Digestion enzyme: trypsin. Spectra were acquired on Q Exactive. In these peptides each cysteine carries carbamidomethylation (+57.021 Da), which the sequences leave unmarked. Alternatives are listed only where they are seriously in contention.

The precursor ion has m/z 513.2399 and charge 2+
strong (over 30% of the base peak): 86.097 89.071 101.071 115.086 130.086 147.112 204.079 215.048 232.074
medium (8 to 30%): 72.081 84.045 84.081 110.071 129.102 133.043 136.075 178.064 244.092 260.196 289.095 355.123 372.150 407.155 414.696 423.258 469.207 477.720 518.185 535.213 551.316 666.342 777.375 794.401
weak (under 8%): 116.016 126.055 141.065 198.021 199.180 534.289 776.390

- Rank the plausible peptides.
  ACQDQYIK (0.99)

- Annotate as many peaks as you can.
  147.11 -> y1, 86.10 -> imm L/I, 232.07 -> b2, 130.09 -> y1-NH3, 101.07 -> imm Q, 204.08 -> a2, 794.40 -> y6, 129.10 -> y1-H2O, 666.34 -> y5, 777.38 -> y6-NH3, 84.08 -> imm K-NH3, 260.20 -> y2, 244.09 -> int(QD), 133.04 -> imm C(cam), 372.15 -> int(QDQ), 423.26 -> y3, 84.05 -> imm Q-NH3, 136.08 -> imm Y, 469.21 -> y7-NH3^2, 535.21 -> int(QDQY), 551.32 -> y4, 407.16 -> int(DQY), 477.72 -> y7^2, 289.10 -> int(CQ), 776.39 -> y6-H2O, 534.29 -> y4-NH3

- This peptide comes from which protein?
  Fructose-bisphosphate aldolase (ALDOA, A0A671VEZ0), residues 323 to 330.

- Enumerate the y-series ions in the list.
  y1, y2, y3, y4, y5, y6 and y7.

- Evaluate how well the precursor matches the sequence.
  Calculated m/z: 513.2397; error: +0.5 ppm.

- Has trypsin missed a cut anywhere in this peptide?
  No, none.